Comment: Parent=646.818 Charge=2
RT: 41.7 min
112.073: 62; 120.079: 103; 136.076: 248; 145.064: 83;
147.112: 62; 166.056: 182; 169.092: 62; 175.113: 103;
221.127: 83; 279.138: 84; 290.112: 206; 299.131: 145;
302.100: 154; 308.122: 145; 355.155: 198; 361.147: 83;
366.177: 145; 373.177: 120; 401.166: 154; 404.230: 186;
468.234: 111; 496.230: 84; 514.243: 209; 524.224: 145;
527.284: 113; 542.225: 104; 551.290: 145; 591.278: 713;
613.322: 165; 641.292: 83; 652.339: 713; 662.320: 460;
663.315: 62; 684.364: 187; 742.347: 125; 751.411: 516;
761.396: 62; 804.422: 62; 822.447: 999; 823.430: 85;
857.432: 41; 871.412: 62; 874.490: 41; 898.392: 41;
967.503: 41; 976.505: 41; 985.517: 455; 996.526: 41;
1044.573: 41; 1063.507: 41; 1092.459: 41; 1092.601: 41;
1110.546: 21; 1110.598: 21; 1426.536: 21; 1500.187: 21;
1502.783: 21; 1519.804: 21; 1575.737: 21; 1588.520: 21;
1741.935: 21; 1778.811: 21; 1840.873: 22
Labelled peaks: {"y4+": 404.230, "y5+": 551.290, "y6+": 652.339, "y7+": 751.411, "y8+": 822.447, "y9+": 985.517, "b3+": 308.122, "b5+": 542.225, "b6+": 641.292, "b7+": 742.347, "y8-H2O+": 804.422, "y9-H2O+": 967.503, "b3-H2O+": 290.112, "b5-H2O+": 524.224, "b8-H2O+": 871.412, "immonium F": 120.079, "immonium Y": 136.076}
Proposed sequence: GSYYAVTFSAAR (high)
Theoretical neutral mass: 1291.6197 Da; Matched intensity: 49%; Bond coverage: 6 of 11; Observed mass: 1291.621 Da

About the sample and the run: Proteins were cut into peptides with trypsin. Acquired on TripleTOF 5600.